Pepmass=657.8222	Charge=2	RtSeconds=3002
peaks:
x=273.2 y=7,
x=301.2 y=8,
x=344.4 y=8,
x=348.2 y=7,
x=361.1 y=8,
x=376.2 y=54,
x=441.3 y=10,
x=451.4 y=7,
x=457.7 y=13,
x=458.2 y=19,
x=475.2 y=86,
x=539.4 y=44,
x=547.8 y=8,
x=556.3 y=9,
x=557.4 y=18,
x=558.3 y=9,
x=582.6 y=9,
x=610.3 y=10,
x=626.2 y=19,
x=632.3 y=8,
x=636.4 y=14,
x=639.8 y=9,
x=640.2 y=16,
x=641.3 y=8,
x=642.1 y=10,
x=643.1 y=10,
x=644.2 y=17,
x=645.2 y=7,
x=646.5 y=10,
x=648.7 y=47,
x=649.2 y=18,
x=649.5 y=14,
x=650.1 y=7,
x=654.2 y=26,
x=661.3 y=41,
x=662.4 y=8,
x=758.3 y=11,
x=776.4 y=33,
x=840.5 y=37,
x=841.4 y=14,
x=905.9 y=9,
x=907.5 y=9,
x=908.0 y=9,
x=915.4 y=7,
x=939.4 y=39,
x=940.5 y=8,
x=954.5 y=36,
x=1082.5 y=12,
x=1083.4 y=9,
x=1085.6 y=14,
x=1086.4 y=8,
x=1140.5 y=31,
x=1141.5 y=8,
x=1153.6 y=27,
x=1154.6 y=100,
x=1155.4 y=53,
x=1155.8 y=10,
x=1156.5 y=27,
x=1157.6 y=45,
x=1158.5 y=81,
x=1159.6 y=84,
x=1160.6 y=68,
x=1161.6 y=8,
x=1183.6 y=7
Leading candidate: (+304.21)-AYN(+0.98)GENWR
Probability: 99%
Runners-up: n/a
Mods: a TMTpro tag on the N-terminus and deamidation on N3
Formula: C52[13C]7H84N14[15N]2O18
Monoisotopic mass: 1313.6325 Da
Precursor mass error: -2.0 ppm
Intensity explained: 39%
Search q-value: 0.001
Species: Homo sapiens
Measured neutral mass: 1313.630 Da
Order not fixed by the main ion series: G4-E5
Peak identities: 348.2 -> a1; 361.1 -> y2; 376.2 -> b1; 458.2 -> y3-NH3; 475.2 -> y3; 539.4 -> b2; 648.7 -> parent-H2O 2+; 654.2 -> b3; 661.3 -> y5; 662.4 -> y5 iso1; 758.3 -> y6-H2O; 776.4 -> y6; 840.5 -> b5; 841.4 -> b5 iso1; 939.4 -> y7; 940.5 -> y7 iso1; 954.5 -> b6; 1140.5 -> b7; 1141.5 -> b7 iso1

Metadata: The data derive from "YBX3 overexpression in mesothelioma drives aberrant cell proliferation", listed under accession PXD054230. Species sampled: Homo sapiens. Experimental condition: material: cultured cells; mixed conditions: mesothelioma patient-derived cell lines 7T, 8T, 13T and healthy primary control cells. Peptides were produced with trypsin as the protease. Acquisition details: instrument Orbitrap Fusion Lumos, fragmentation CID. Low-resolution MS/MS; allow 0.5 m/z on fragment masses.